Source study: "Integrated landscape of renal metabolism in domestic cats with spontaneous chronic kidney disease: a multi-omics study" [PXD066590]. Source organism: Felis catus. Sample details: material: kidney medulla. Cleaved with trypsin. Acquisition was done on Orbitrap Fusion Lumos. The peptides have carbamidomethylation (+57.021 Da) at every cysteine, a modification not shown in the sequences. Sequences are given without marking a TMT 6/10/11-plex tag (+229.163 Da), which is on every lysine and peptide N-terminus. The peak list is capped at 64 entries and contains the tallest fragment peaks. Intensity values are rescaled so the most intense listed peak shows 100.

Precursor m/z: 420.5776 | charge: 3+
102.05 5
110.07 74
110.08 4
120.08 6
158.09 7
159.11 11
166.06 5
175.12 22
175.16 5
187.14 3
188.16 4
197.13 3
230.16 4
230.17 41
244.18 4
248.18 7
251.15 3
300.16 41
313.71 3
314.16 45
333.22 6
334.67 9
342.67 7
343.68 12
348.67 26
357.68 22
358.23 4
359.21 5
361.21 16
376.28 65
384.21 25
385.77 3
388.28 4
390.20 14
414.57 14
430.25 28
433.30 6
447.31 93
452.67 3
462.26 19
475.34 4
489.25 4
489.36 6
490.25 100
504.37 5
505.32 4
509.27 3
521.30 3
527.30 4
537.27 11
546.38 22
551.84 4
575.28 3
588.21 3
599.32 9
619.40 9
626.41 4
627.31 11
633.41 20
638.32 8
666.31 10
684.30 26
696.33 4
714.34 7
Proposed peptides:
  MEHSVAK (prob. 99%)
Mods: only the fixed ones
Chemical formula: C49[13C]8H96N12[15N]2O15S
Precursor mass error: +0.0 ppm
Share of listed intensity explained: 62%
Precursor neutral mass: 1258.711 Da
Order taken from the database: none
Peak identities:
376.28,y1
447.31,y2
546.38,y3
633.41,y4
361.21,b1
490.25,b2
627.31,b3
314.16,b3++
714.34,b4
357.68,b4++
696.33,b4-H2O
348.67,b4-H2O++
333.22,a1
462.26,a2
599.32,a3
414.57,parent-H2O+++
102.05,immonium E
110.07,immonium H
230.17,intact tag